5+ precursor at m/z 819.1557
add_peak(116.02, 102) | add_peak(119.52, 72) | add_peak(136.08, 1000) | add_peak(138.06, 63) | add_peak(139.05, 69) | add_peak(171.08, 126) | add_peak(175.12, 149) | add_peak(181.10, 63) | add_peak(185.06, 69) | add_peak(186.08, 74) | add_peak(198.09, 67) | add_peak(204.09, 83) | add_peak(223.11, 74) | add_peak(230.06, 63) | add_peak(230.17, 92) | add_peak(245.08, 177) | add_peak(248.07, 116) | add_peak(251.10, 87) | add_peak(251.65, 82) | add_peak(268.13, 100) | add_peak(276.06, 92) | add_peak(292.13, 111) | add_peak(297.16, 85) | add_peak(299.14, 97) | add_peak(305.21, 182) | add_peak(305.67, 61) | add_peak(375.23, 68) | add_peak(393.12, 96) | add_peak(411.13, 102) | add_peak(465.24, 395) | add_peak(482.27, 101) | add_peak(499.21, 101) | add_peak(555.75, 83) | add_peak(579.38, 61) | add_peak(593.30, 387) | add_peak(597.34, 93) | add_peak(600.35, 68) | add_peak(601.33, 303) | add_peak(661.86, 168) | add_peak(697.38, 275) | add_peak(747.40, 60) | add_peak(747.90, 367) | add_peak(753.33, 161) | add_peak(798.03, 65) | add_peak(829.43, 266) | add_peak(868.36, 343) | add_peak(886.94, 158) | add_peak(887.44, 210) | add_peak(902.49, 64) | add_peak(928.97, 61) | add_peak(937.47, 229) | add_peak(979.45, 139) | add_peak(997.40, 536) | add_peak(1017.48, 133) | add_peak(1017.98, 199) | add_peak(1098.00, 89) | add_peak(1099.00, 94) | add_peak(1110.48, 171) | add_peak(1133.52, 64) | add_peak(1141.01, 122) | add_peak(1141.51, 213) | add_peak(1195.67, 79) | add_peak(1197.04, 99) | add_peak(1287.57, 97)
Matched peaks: 136.08 imm. Y; 175.12 y1; 223.11 int(SY-CO); 230.06 int(C(cam)S-H2O); 245.08 int(DE); 248.07 int(C(cam)S); 251.10 int(SY); 276.06 int(C(cam)D); 292.13 int(YQ); 305.21 cleaved tag; 375.23 y3; 393.12 int(C(cam)SY-H2O); 411.13 int(C(cam)SY); 465.24 b1; 593.30 b2; 597.34 y7²⁺; 601.33 y5; 661.86 y8²⁺; 697.38 y9²⁺; 747.90 y10²⁺; 753.33 b3; 829.43 y11²⁺; 868.36 b4; 886.94 y12²⁺; 887.44 y12²⁺ 13C; 937.47 y13²⁺; 997.40 b5; 1017.48 y14²⁺; 1017.98 y14²⁺ 13C; 1110.48 b6; 1141.01 y16²⁺; 1141.51 y16²⁺ 13C
Top hit: (tmtpro)-C(cam)QC(cam)DELC(cam)SYYQSC(cam)C(cam)TDYTAEC(cam)K(tmtpro)PQ(deam)VTR 0.95
Formula: C155[13C]14H261N41[15N]4O60S6
Theoretical neutral mass: 4090.7431 Da
Precursor error: -0.2 ppm
Bond coverage: 18 of 26
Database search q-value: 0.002
Source protein: Vitronectin (VTN, P04004)
Residues: 38-64
Species: Homo sapiens

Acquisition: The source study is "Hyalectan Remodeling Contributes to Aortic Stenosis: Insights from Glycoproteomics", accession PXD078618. The sample under study is from Homo sapiens. Conditions of this sample: material: aortic valve leaflet; extract: guanidine HCl extract, glycopeptide enriched (HILIC-Z); multiplexed groups: control valve, noncalcified and calcified regions of diseased valve, pooled reference. Protease used: trypsin. Spectra were acquired by HCD fragmentation; the instrument was Orbitrap Ascend.